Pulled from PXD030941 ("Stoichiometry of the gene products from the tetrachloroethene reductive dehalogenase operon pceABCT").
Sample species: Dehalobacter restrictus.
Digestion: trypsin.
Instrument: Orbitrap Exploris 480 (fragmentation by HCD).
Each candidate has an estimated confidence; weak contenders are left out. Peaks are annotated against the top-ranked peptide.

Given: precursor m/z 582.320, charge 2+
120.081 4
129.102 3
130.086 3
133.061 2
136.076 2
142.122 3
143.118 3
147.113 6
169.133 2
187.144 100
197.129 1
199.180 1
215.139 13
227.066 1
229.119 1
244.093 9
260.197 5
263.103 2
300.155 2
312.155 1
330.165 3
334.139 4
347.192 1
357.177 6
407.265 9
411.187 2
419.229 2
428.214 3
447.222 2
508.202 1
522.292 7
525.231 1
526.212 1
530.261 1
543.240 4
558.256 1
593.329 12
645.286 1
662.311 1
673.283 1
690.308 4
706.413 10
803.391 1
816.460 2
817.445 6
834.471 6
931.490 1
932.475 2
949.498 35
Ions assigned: 147.113 is y1, 260.197 is y2, 407.265 is y3, 522.292 is y4, 593.329 is y5, 706.413 is y6, 834.471 is y7, 949.498 is y8, 215.139 is b2, 330.165 is b3, 129.102 is y1-H2O, 130.086 is y1-NH3, 816.460 is y7-H2O, 817.445 is y7-NH3, 931.490 is y8-H2O, 932.475 is y8-NH3, 197.129 is b2-H2O, 312.155 is b3-H2O, 187.144 is a2, 229.119 is internal ID, 244.093 is internal DQ, 263.103 is internal DF, 300.155 is internal LAD, 334.139 is internal ADF, 357.177 is internal IDQ, 428.214 is internal DQLA, 447.222 is internal LADF, 120.081 is Imm-F
Likeliest peptide: TIDQLADFLK
Est. probability: 0.99
Modified residues: none
Theoretical neutral mass: 1162.6234 Da
Matched intensity: 87%
Cleavages seen: 8 of 9
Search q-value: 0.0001
Protein match: Proline--tRNA ligase (proS, A0A857DHM5)
Location: 264-273
Protein's organism: Dehalobacter restrictus
Order taken from the database: T1-I2